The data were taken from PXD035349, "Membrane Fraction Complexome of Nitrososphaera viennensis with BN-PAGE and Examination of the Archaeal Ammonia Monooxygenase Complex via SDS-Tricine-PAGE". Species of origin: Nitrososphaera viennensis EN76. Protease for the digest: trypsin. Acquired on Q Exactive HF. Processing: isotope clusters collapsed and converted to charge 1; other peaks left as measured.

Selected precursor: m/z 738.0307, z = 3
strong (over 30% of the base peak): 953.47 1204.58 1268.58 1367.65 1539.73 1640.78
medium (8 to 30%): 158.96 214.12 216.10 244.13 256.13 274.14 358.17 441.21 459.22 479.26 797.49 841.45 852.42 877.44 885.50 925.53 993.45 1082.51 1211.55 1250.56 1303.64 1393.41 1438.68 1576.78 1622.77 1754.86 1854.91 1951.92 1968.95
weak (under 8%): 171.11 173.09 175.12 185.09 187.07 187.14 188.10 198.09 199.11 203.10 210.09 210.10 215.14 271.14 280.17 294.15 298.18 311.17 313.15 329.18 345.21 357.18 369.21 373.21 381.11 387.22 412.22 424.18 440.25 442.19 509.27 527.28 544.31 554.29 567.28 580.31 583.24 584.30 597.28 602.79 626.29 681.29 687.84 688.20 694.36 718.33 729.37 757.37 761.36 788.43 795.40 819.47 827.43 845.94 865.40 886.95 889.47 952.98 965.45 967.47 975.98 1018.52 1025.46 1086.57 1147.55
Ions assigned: 294.15: y2+ +M[+15.9949]K; 479.26: y4+ +GK; 580.31: y5+ +T; 694.36: y6+ +N; 795.40: y7+ +T; 852.42: y8+ +G; 953.47: y9+ +T; 1082.51: y10+ +E; 1211.55: y11+ +E; 1268.58: y12+ +G; 1367.65: y13+ +V; 1438.68: y14+ +A; 1539.73: y15+ +T; 1640.78: y16+ +T; 877.44: y17++ +L; 1854.91: y18+ +T; 1968.95: y19+ +N; 244.13: b3+ +SGV; 358.17: b4+ +N; 459.22: b5+ +T; 788.43: y8-CH4SO+; 889.47: y9-CH4SO+; 1018.52: y10-CH4SO+; 1147.55: y11-CH4SO+; 597.28: y11-H2O++; 1204.58: y12-CH4SO+; 1250.56: y12-H2O+; 626.29: y12-NH3++; 1303.64: y13-CH4SO+; 761.36: y15-H2O++; 1576.78: y16-CH4SO+; 1622.77: y16-H2O+; 1951.92: y19-NH3+; 975.98: y19-H2O++; 441.21: b5-H2O+; 442.19: b5-NH3+; 554.29: b6-H2O+; 757.37: b8-NH3+; 827.43: b9-H2O+; 171.11: internal AV; 173.09: internal TA; 185.09: internal TT-H2O; 187.07: internal GE; 187.14: internal TL-CO; 188.10: internal NT-CO; 198.09: internal NT-H2O; 203.10: internal TT; 214.12: internal VN; 215.14: internal TL; 216.10: internal NT; 256.13: internal TTA-H2O; 271.14: internal GVN; 274.14: internal TTA; 311.17: internal NTL-H2O; 329.18: internal NTL; 357.18: internal AVGE; 373.21: internal TTAV; 387.22: internal LTTA
Candidate sequences: {"SGVNTLTTAVGEETGTNTGKM[+15.9949]K": "99%"}
PTMs: oxidation on M21
Elemental formula: C89H154N26O37S
Mass error: +0.6 ppm
Protein match: Uncharacterized protein (NVIE_016740, A0A060HS03)
Protein positions: 882-903
Observed mass: 2211.070 Da